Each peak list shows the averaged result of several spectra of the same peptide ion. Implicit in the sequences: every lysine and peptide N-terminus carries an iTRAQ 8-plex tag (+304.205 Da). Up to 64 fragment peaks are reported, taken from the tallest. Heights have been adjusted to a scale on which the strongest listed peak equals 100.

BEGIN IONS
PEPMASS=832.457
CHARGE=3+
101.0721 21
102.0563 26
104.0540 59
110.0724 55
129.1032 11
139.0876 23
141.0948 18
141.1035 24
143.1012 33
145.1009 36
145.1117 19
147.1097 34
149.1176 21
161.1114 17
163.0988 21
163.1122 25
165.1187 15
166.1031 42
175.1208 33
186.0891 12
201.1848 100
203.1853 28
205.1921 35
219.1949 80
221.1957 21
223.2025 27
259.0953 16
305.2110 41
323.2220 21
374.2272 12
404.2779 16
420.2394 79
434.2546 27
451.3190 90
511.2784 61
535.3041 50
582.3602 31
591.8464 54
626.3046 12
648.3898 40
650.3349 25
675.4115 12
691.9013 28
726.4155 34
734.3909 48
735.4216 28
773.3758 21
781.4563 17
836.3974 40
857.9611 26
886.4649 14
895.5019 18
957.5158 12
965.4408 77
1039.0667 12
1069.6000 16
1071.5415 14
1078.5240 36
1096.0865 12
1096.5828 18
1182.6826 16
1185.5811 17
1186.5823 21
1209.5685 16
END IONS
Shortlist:
1. DVRPPAELISSMNAQMK, probability 99%
Calculated monoisotopic mass: 2494.3497 Da
Bond coverage: 11 of 16
Stretches of unproven order: V2-R3, P4-E7, A14-Q15
Fragment matches: 101.07: imm Q, 102.06: imm E, 104.05: imm M, 305.21: whole tag, 420.24: b1, 451.32: y1, 535.30: b7^2, 582.36: y2, 591.85: b8^2, 648.39: b9^2, 675.41: b3, 691.90: b10^2, 726.42: b11-H2O^2, 735.42: b11^2, 781.46: y4, 857.96: b13^2, 895.50: y5, 957.52: b15^2, 1069.60: b7, 1182.68: b8

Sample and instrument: Species sampled: Escherichia coli. The spectra were recorded with HCD fragmentation.